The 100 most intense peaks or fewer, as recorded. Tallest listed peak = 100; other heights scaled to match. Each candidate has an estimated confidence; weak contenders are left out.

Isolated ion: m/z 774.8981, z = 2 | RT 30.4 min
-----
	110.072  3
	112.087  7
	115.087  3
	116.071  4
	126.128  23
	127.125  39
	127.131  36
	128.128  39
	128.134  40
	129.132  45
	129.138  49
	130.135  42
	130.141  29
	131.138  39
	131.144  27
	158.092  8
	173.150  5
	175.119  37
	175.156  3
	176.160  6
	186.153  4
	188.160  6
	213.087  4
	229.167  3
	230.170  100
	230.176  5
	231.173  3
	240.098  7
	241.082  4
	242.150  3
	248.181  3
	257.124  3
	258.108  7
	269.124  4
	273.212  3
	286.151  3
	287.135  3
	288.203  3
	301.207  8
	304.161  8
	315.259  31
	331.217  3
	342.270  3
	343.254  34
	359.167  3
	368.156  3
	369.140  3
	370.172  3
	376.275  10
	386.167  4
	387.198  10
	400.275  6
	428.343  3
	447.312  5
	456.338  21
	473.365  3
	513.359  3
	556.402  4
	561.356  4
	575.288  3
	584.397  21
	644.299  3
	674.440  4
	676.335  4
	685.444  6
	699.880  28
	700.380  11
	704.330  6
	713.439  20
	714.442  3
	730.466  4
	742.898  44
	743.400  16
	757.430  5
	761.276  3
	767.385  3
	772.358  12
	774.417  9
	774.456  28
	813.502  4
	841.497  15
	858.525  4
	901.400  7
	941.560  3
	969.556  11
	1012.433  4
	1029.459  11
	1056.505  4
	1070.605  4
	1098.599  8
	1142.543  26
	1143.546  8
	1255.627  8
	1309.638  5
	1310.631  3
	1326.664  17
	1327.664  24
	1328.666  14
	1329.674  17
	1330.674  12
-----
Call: (tmt)-ILQEQQEM(ox)ER [0.99]
Modifications: a TMT 6/10/11-plex tag on the N-terminus and oxidation on M8 | Precursor mass error: -0.0 ppm | Share of listed intensity explained: 72% | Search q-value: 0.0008 | Protein: Harmonin (USH1C, Q9Y6N9) | Protein positions: 330-339 | Species: Homo sapiens
Fragment ions: 112.09 [immonium R-NH3]; 126.13 [tag reporter]; 127.13 [tag reporter]; 127.13 [tag reporter]; 128.13 [tag reporter]; 128.13 [tag reporter]; 129.13 [tag reporter]; 129.14 [tag reporter]; 130.14 [tag reporter]; 130.14 [tag reporter]; 131.14 [tag reporter]; 131.14 [tag reporter]; 158.09 [y1-NH3]; 175.12 [y1]; 230.17 [intact tag]; 231.17 [intact tag 13C]; 286.15 [y2-H2O]; 287.14 [y2-NH3]; 304.16 [y2]; 315.26 [a1]; 343.25 [b1]; 368.16 [int QEQ-H2O]; 386.17 [int QEQ]; 387.20 [y3-CH4SO]; 428.34 [a2]; 456.34 [b2]; 556.40 [a3]; 584.40 [b3]; 644.30 [y5-CH4SO]; 685.44 [a4]; 713.44 [b4]; 714.44 [b4 13C]; 742.90 [p-CH4SO^2+]; 743.40 [p-CH4SO^2+ 13C]; 772.36 [y6-CH4SO]; 813.50 [a5]; 841.50 [b5]; 901.40 [y7-CH4SO]; 941.56 [a6]; 969.56 [b6]; 1029.46 [y8-CH4SO]; 1070.61 [a7]; 1098.60 [b7]; 1142.54 [y9-CH4SO]; 1143.55 [y9-CH4SO 13C]

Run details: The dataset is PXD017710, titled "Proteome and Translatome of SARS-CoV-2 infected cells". Sample source (organism): Homo sapiens. Conditions of this sample: run type: fraction series; material: cells; fraction: 1. The proteins underwent trypsin digestion. How were the spectra acquired? On Q Exactive HF, using HCD.